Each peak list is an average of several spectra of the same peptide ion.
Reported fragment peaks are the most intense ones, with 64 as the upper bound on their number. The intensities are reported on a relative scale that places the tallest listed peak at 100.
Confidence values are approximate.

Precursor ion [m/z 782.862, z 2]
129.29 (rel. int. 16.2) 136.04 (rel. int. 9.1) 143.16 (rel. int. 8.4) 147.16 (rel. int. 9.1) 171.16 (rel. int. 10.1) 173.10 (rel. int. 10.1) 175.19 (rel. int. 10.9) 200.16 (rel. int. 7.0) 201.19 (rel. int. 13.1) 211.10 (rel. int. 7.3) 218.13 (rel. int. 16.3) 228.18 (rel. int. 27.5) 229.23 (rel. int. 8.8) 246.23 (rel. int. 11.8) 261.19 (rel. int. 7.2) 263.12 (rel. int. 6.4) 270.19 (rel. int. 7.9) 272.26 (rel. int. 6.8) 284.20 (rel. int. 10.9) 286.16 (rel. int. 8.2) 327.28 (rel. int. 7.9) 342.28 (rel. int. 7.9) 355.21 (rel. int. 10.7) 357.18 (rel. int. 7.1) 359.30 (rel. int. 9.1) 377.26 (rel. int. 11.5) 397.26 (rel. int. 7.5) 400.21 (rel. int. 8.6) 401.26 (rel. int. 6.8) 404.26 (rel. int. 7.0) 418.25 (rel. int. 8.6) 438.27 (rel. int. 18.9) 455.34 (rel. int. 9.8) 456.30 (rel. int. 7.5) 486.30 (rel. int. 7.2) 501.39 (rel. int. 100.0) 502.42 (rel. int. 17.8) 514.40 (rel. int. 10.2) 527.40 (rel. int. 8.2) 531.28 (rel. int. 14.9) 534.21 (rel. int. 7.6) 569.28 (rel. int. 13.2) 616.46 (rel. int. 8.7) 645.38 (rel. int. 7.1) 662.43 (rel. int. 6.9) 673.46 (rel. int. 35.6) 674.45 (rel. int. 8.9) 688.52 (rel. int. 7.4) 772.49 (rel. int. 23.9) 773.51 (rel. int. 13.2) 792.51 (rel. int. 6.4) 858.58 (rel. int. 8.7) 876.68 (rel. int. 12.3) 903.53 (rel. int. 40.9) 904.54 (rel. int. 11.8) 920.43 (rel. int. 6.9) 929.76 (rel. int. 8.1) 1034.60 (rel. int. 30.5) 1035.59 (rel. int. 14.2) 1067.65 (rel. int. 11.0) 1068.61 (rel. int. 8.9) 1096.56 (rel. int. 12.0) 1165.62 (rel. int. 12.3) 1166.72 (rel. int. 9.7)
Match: GDINMMMVGDPSVAK
Assignment confidence: very high
Could also be: none
Modifications: none
Chemical formula: C64H109N17O22S3
Monoisotopic mass: 1563.7095 Da
Share of listed intensity explained: 54%
Order taken from the database: G1-D2, S12-V13
Marked peaks: y(1) = 147.16 | b(2) = 173.10 | y(2)-H2O = 200.16 | y(2)-NH3 = 201.19 | y(2) = 218.13 | b(3) = 286.16 | b(4) = 400.21 | y(4) = 404.26 | y(5) = 501.39 | y(5) M+1 = 502.42 | b(5)-NH3 = 514.40 | b(5) = 531.28 | y(6) = 616.46 | b(6)-NH3 = 645.38 | b(6) = 662.43 | y(7) = 673.46 | y(7) M+1 = 674.45 | y(8) = 772.49 | y(8) M+1 = 773.51 | y(9) = 903.53 | y(9) M+1 = 904.54 | y(10) = 1034.60 | y(10) M+1 = 1035.59 | y(11) = 1165.62 | y(11) M+1 = 1166.72

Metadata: The sample material stems from Zea mays. Which fragmentation method? HCD. Fragment tolerance: 0.5 m/z.